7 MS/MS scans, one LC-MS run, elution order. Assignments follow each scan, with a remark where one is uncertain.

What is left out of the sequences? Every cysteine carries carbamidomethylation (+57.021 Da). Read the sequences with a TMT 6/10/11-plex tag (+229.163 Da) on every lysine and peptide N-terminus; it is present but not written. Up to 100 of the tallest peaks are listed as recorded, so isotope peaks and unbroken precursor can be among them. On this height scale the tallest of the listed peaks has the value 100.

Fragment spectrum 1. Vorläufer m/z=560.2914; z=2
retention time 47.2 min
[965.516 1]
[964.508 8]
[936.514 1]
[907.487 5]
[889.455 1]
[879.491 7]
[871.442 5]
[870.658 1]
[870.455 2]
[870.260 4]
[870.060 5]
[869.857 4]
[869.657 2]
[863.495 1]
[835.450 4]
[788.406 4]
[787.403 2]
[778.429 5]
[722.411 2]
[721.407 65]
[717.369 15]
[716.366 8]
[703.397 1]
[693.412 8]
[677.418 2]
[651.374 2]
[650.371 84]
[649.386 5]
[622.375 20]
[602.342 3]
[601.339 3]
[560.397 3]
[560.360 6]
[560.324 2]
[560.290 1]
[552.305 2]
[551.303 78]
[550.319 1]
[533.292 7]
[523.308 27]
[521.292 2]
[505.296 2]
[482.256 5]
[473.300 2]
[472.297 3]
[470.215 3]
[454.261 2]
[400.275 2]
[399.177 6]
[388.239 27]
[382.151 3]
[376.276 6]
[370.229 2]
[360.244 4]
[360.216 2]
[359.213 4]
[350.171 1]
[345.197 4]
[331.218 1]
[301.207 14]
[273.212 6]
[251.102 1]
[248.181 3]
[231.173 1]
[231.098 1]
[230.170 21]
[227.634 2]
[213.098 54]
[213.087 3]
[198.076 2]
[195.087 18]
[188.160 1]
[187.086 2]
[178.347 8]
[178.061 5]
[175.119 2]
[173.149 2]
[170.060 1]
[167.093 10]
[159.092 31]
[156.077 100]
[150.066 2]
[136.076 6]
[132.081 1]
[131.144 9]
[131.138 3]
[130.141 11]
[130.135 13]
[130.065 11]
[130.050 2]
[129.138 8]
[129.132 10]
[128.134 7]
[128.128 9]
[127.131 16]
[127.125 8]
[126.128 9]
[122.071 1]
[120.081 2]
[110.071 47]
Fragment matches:
mz,ion
156.077,y1
213.098,y2
399.177,y3
470.215,y4
301.207,b1
388.239,b2
551.303,b3
650.371,b4
721.407,b5
907.487,b6
964.508,b7
195.087,y2-H2O
370.229,b2-H2O
533.292,b3-H2O
703.397,b5-H2O
273.212,a1
360.244,a2
523.308,a3
622.375,a4
693.412,a5
879.491,a6
936.514,a7
560.290,parent 2+
251.102,internal SY
350.171,internal SYV
110.071,immonium H
136.076,immonium Y
159.092,immonium W
230.170,whole tag
126.128,tag reporter
127.125,tag reporter
127.131,tag reporter
128.128,tag reporter
128.134,tag reporter
129.132,tag reporter
129.138,tag reporter
130.135,tag reporter
130.141,tag reporter
131.138,tag reporter
131.144,tag reporter
231.173,whole tag iso1
552.305,b3 iso1
651.374,b4 iso1
722.411,b5 iso1
965.516,b7 iso1
Peptide candidates:
* ASYVAWGH (confidence 99%)
Modifications: only the fixed ones
Molecular formula: C50[13C]4H75N12[15N]O13
Mass error: -2.6 ppm
Measured neutral mass: 1118.568 Da

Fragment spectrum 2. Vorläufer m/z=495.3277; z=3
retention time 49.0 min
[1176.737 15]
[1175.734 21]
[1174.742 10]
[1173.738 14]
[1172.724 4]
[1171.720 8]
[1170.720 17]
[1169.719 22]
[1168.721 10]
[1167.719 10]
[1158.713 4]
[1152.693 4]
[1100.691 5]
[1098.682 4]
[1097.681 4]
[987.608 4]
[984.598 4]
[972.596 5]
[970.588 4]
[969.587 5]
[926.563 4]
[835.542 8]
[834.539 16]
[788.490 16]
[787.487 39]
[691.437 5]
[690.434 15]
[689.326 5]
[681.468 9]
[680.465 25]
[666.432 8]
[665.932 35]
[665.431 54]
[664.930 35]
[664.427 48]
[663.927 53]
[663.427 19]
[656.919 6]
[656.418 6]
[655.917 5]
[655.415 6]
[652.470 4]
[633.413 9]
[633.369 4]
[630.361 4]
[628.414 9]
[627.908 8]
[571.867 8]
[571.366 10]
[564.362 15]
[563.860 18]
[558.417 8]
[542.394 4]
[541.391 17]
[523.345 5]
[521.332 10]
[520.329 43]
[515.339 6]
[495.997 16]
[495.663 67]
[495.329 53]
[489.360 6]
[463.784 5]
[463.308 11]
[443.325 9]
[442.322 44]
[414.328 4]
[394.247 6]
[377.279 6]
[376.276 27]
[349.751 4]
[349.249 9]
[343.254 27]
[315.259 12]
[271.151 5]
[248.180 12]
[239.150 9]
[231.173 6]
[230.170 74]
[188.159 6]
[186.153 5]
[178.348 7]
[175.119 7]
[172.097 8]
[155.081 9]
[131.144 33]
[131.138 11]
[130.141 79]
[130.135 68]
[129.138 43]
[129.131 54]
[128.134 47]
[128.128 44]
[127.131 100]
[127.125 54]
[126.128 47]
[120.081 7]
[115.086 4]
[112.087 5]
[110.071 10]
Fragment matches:
mz,ion
376.276,y1
463.308,y2
520.329,y3
633.413,y4
690.434,y5
787.487,y6
394.247,y6 2+
571.366,y9 2+
343.254,b1
442.322,b2
541.391,b3
349.249,b4 2+
926.563,y7-NH3
463.784,y7-NH3 2+
680.465,b4-NH3
834.539,b6-NH3
315.259,a1
414.328,a2
495.329,parent 3+
112.087,immonium R-NH3
230.170,whole tag
126.128,tag reporter
127.125,tag reporter
127.131,tag reporter
128.128,tag reporter
128.134,tag reporter
129.131,tag reporter
129.138,tag reporter
130.135,tag reporter
130.141,tag reporter
131.138,tag reporter
131.144,tag reporter
231.173,whole tag iso1
349.751,b4 2+ iso1
377.279,y1 iso1
443.325,b2 iso1
495.663,parent 3+ iso1
495.997,parent 3+ iso2
521.332,y3 iso1
542.394,b3 iso1
571.867,y9 2+ iso1
681.468,b4-NH3 iso1
691.437,y5 iso1
788.490,y6 iso1
835.542,b6-NH3 iso1
Peptide candidates:
* LVVRPGLGSK (confidence 99%)
Modifications: only the fixed ones
Molecular formula: C62[13C]8H124N16[15N]2O16
Mass error: -2.6 ppm
Measured neutral mass: 1482.961 Da

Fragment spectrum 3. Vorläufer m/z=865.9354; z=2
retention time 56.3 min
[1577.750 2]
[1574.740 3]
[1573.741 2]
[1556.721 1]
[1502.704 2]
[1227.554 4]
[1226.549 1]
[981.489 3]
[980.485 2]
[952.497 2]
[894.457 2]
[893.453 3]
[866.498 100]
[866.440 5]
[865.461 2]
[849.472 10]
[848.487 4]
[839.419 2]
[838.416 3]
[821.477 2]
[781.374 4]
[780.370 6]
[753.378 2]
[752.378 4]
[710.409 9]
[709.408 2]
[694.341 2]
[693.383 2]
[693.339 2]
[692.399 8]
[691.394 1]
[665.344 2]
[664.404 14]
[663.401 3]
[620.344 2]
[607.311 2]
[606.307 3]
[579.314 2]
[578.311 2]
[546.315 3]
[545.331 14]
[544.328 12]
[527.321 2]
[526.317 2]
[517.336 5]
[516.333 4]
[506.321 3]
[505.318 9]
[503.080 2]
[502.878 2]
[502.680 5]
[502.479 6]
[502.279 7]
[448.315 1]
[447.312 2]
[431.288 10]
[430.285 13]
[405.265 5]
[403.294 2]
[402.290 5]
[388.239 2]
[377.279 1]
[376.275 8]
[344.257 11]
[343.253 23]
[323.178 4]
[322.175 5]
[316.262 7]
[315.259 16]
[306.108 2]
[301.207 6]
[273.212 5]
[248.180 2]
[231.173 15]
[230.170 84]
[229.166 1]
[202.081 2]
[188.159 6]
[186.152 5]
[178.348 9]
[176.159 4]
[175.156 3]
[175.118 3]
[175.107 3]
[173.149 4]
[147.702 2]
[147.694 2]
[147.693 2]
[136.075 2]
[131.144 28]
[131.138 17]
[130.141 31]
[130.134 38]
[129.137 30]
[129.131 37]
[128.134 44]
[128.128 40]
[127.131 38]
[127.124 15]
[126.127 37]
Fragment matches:
mz,ion
376.275,y1
505.318,y2
620.344,y3
838.416,y5
301.207,b1
388.239,b2
606.307,b3
693.339,b4
780.370,b5
893.453,b6
980.485,b7
1226.549,b9
273.212,a1
578.311,a3
665.344,a4
752.378,a5
865.461,a6
952.497,a7
230.170,whole tag
126.127,tag reporter
127.124,tag reporter
127.131,tag reporter
128.128,tag reporter
128.134,tag reporter
129.131,tag reporter
129.137,tag reporter
130.134,tag reporter
130.141,tag reporter
131.138,tag reporter
131.144,tag reporter
231.173,whole tag iso1
377.279,y1 iso1
506.321,y2 iso1
607.311,b3 iso1
753.378,a5 iso1
781.374,b5 iso1
839.419,y5 iso1
894.457,b6 iso1
Peptide candidates:
* ASW[Dioxidation]SSLSMDEK (confidence 40%)
Measured neutral mass: 1729.856 Da

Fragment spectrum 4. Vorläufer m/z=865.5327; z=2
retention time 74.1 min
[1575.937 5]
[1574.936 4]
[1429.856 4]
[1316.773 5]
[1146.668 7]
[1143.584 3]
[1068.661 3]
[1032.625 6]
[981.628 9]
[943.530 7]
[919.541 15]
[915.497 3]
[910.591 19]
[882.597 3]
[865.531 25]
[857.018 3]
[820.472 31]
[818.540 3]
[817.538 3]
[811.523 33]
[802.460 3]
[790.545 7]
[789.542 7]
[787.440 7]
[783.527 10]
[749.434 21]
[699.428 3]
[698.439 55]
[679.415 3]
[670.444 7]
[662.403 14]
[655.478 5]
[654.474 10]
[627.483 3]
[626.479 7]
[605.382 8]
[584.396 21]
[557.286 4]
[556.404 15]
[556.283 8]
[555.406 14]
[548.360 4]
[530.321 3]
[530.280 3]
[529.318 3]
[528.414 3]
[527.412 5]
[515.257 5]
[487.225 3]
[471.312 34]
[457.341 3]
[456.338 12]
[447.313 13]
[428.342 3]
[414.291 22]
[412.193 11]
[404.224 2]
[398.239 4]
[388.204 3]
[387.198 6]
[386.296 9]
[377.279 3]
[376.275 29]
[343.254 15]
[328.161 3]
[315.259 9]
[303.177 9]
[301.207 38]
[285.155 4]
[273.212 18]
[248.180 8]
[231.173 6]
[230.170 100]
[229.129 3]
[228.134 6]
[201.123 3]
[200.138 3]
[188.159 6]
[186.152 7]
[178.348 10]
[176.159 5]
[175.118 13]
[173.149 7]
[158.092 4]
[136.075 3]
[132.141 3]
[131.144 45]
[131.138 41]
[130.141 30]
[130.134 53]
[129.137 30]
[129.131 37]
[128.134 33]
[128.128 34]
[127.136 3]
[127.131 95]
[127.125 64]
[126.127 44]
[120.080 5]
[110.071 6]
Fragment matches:
mz,ion
376.275,y1
447.313,y2
548.360,y3
605.382,y4
662.403,y5
749.434,y6
820.472,y7
919.541,y8
1032.625,y9
1146.668,y10
1316.773,y12
1429.856,y13
301.207,b1
414.291,b2
471.312,b3
584.396,b4
698.439,b5
811.523,b6
910.591,b7
981.628,b8
1068.661,b9
802.460,y7-H2O
273.212,a1
386.296,a2
556.404,a4
670.444,a5
783.527,a6
882.597,a7
857.018,parent-NH3 2+
865.531,parent 2+
200.138,internal LN-CO
228.134,internal LN
285.155,internal GLN
398.239,internal LGLN
230.170,whole tag
126.127,tag reporter
127.125,tag reporter
127.131,tag reporter
127.136,tag reporter
128.128,tag reporter
128.134,tag reporter
129.131,tag reporter
129.137,tag reporter
130.134,tag reporter
130.141,tag reporter
131.138,tag reporter
131.144,tag reporter
132.141,tag reporter iso1
231.173,whole tag iso1
377.279,y1 iso1
Peptide candidates:
* ALGLNLVASGGTAK (confidence 99%)
Modifications: only the fixed ones
Molecular formula: C71[13C]8H138N18[15N]2O22
Mass error: +0.3 ppm
Protein match: Bifunctional purine biosynthesis protein ATIC (ATIC, P31939)
Location: 26-39
Taxon: Homo sapiens
Measured neutral mass: 1729.051 Da

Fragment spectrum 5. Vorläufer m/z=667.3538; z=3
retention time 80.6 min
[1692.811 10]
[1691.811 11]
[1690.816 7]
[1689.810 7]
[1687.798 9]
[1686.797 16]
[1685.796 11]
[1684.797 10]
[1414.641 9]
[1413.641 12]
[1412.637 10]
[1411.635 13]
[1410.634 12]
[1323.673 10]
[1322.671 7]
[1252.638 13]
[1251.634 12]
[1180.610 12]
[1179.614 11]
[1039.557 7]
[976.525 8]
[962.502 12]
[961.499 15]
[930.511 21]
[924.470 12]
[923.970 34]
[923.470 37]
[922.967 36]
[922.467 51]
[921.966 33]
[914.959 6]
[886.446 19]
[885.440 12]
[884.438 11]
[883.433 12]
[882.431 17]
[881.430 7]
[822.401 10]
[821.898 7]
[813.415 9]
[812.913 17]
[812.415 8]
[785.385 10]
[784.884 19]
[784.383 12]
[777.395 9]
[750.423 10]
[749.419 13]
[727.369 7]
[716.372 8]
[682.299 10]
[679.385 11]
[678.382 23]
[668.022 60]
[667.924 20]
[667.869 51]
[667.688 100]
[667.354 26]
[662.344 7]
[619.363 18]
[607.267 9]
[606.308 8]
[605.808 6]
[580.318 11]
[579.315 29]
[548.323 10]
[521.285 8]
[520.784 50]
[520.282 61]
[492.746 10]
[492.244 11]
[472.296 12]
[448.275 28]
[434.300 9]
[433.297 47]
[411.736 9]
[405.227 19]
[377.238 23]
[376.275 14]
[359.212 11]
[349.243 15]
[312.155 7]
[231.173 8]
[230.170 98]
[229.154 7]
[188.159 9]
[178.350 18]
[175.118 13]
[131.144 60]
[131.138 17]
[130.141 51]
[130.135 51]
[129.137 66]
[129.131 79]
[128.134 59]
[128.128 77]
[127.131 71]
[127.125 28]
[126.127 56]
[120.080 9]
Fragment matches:
mz,ion
376.275,y1
433.297,y2
548.323,y3
1251.634,y9
1322.671,y10
812.415,y13 2+
377.238,b1
448.275,b2
579.315,b3
678.382,b4
749.419,b5
349.243,a1
667.354,parent 3+
120.080,immonium F
230.170,whole tag
126.127,tag reporter
127.125,tag reporter
127.131,tag reporter
128.128,tag reporter
128.134,tag reporter
129.131,tag reporter
129.137,tag reporter
130.135,tag reporter
130.141,tag reporter
131.138,tag reporter
131.144,tag reporter
231.173,whole tag iso1
434.300,y2 iso1
580.318,b3 iso1
679.385,b4 iso1
750.423,b5 iso1
1252.638,y9 iso1
1323.673,y10 iso1
Peptide candidates:
* FAMVAPDVQIEDGK and a sodium ion in place of a proton (+21.982 Da), position not fixed by the fragments (confidence 90%)
Measured neutral mass: 1999.040 Da

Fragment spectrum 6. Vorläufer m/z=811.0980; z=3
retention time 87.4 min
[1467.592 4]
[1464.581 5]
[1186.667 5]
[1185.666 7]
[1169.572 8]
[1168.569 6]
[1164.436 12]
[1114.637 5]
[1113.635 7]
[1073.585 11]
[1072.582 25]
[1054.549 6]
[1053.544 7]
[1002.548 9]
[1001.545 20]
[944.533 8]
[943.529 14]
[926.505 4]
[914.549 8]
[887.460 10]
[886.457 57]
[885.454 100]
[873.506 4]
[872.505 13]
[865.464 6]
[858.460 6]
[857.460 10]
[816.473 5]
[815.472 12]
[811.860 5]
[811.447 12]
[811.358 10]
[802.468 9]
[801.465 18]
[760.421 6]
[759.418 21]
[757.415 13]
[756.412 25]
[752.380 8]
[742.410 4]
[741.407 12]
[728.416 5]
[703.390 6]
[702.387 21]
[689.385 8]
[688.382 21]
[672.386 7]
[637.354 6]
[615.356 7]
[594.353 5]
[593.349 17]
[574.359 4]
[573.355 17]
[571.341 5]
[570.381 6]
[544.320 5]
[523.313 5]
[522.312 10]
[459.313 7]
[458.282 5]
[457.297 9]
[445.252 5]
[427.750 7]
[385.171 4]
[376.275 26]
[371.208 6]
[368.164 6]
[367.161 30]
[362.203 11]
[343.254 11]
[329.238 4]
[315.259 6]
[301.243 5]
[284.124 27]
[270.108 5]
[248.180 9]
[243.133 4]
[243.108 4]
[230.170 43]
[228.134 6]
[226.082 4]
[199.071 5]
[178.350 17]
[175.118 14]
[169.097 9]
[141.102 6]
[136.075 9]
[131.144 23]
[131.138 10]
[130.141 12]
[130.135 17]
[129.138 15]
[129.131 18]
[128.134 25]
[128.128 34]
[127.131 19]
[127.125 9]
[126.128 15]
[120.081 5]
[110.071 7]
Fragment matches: nothing assigned
Peptide candidates: no reliable match
Measured neutral mass: 2430.272 Da

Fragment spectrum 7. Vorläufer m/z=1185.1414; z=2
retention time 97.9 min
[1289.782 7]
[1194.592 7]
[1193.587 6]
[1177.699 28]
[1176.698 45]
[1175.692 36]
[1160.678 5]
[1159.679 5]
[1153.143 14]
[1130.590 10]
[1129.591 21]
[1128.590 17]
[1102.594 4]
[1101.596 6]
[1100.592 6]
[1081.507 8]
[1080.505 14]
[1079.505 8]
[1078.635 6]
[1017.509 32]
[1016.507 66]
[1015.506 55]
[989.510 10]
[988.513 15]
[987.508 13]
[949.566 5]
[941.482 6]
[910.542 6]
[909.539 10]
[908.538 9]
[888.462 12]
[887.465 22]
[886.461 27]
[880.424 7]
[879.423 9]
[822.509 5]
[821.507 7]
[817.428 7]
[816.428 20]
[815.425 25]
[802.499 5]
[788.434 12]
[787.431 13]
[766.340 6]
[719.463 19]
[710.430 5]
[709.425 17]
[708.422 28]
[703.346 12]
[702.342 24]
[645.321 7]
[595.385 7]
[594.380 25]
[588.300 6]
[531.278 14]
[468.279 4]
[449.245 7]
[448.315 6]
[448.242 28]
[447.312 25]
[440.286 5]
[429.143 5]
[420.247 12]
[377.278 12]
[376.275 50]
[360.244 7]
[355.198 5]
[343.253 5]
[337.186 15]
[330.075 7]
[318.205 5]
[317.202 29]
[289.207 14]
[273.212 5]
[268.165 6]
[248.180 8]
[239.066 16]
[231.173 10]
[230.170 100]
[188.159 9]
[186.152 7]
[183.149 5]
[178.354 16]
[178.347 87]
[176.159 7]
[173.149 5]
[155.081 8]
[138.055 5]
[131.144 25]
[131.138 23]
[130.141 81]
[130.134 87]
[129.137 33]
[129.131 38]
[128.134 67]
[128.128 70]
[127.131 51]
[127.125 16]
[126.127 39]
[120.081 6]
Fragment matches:
mz,ion
376.275,y1
447.312,y2
594.380,y3
708.422,y4
821.507,y5
908.538,y6
1078.635,y8
1175.692,y9
317.202,b1
448.242,b2
766.340,b6
879.423,b7
1079.505,b9
531.278,b3-CH4SO
588.300,b4-CH4SO
645.321,b5-CH4SO
702.342,b6-CH4SO
815.425,b7-CH4SO
886.461,b8-CH4SO
1015.506,b9-CH4SO
1128.590,b10-CH4SO
289.207,a1
420.247,a2
268.165,internal IPG
355.198,internal PGLS
468.279,internal PGLSI
120.081,immonium F
230.170,whole tag
126.127,tag reporter
127.125,tag reporter
127.131,tag reporter
128.128,tag reporter
128.134,tag reporter
129.131,tag reporter
129.137,tag reporter
130.134,tag reporter
130.141,tag reporter
131.138,tag reporter
131.144,tag reporter
231.173,whole tag iso1
318.205,b1 iso1
377.278,y1 iso1
448.315,y2 iso1
449.245,b2 iso1
595.385,y3 iso1
703.346,b6-CH4SO iso1
709.425,y4 iso1
710.430,y4 iso2
816.428,b7-CH4SO iso1
817.428,b7-CH4SO iso2
822.509,y5 iso1
880.424,b7 iso1
887.465,b8-CH4SO iso1
888.462,b8-CH4SO iso2
909.539,y6 iso1
910.542,y6 iso2
1016.507,b9-CH4SO iso1
1017.509,b9-CH4SO iso2
1080.505,b9 iso1
1081.507,b9 iso2
1129.591,b10-CH4SO iso1
1130.590,b10-CH4SO iso2
1176.698,y9 iso1
1177.699,y9 iso2
Peptide candidates:
* SMM[Oxidation]GGGLAEIPGLSINFAK at M+2 (confidence 98%)
Modifications: oxidation on M3
Molecular formula: C99[13C]8H177N23[15N]2O30S2
Protein match: Peroxisomal multifunctional enzyme type 2 (HSD17B4, P51659)
Location: 385-403
Taxon: Homo sapiens
Measured neutral mass: 2368.268 Da (M+2 peak)

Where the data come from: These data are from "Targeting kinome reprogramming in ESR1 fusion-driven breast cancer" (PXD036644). The study covers Homo sapiens and Mus musculus. Conditions of this sample: material: patient-derived xenograft tumor; clinical group: ER-positive breast cancer; fraction: 04. Digestion protease: trypsin. The spectra come from LTQ Orbitrap, and fragmentation was by HCD.